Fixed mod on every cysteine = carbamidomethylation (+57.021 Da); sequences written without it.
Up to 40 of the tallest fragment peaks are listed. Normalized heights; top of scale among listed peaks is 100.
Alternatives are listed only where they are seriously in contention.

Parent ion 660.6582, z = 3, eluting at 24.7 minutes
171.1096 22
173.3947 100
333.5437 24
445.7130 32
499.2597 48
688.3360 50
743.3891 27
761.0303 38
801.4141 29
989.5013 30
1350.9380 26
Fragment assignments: 445.71 b(8)(2+), 499.26 b(5), 688.34 y(6), 743.39 b(7), 801.41 y(7), 989.50 y(9)
Suggested sequence: RSPSAPFM(+15.99)TSTLQQEAGR [0.90]
Modifications: oxidation on M8
Elemental formula: C82H134N26O29S
Theoretical neutral mass: 1978.9531 Da
Precursor mass error: -0.2 ppm
Explained intensity: 51%
Precursor neutral mass: 1978.953 Da

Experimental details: Organism: Ferrimicrobium acidiphilum DSM 19497. Proteolytic enzyme: trypsin. Fragmentation was carried out by HCD, with Orbitrap Fusion as the instrument.